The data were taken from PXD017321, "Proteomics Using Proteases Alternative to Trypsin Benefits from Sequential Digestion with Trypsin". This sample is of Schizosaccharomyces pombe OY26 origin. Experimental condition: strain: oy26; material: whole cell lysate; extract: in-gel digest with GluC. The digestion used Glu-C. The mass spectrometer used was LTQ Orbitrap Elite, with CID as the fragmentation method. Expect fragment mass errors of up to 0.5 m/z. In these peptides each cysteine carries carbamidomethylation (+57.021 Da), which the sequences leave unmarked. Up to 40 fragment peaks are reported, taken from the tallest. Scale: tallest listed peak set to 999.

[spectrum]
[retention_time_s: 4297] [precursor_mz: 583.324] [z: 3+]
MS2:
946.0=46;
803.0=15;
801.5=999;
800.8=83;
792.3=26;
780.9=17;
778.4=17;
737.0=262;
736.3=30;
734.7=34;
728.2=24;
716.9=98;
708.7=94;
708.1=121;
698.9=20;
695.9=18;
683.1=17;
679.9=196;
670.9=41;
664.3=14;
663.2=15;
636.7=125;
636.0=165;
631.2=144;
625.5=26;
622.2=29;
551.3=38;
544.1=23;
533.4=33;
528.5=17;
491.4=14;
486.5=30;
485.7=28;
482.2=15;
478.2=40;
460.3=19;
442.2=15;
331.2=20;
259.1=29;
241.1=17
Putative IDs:
1) LAKKGILFVGSGVSGGEE (probable, 90%)
Formula: C78H130N20O25 | Share of listed intensity explained: 23% | Bonds covered: 6 of 17 | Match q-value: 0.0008 | From protein: 6-phosphogluconate dehydrogenase, decarboxylating (SPBC660.16, P78812) | Location: 119-136 | Organism: Schizosaccharomyces pombe | Precursor neutral mass: 1746.950 Da | Residues the ladder does not order: L1-V9, G10-V13
Interpreted peaks: y_5 = 478.2, y_9 = 778.4, b_13(2+) = 636.0, b_14(2+) = 679.9, b_15(2+) = 708.1, b_16(2+) = 736.3, b_17(2+) = 800.8, y_2-H2O = 259.1, b_15-H2O(2+) = 698.9